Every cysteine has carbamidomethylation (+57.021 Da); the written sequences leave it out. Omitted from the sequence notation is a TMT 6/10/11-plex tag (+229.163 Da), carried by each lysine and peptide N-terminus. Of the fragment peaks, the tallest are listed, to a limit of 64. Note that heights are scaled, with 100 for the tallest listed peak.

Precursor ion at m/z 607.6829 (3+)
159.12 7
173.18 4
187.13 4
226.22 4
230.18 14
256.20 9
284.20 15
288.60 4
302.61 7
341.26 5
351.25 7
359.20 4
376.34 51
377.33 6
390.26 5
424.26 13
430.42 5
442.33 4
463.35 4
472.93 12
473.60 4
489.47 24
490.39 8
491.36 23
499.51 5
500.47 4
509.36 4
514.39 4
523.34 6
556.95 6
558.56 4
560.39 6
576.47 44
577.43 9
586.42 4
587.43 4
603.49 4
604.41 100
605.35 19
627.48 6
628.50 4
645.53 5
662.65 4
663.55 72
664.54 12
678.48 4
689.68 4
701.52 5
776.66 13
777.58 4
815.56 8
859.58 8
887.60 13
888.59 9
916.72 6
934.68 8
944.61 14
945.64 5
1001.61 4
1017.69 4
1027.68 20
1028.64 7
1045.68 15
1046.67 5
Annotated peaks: {"376.34": "y1", "489.47": "y2", "576.47": "y3", "663.55": "y4", "776.66": "y5", "934.68": "y7", "390.26": "b1", "491.36": "b2", "604.41": "b3", "701.52": "b4", "887.60": "b5", "944.61": "b6", "472.93": "b6²⁺", "1045.68": "b7", "523.34": "b7²⁺", "558.56": "y3-H2O", "645.53": "y4-H2O", "586.42": "b3-H2O", "1027.68": "b7-H2O", "514.39": "b7-H2O²⁺", "463.35": "a2", "159.12": "immonium W", "377.33": "y1+i", "490.39": "y2+i", "577.43": "y3+i", "605.35": "b3+i", "664.54": "y4+i", "777.58": "y5+i", "888.59": "b5+i", "945.64": "b6+i", "1028.64": "b7-H2O+i", "1046.67": "b7+i"}
Putative peptide: CTLPWGTLSSLK
Confidence: 0.99
Modifications: only the fixed ones
Molecular formula: C77[13C]8H139N17[15N]2O22S
Mass error: -0.2 ppm
Intensity explained: 74%
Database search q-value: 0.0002
From protein: Lysine-specific demethylase RSBN1L (RSBN1L, Q6PCB5)

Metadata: Taxon: Homo sapiens. The protease used was trypsin. Instrument = Orbitrap Fusion; fragmentation = HCD. Expect fragment mass errors of up to 0.5 m/z.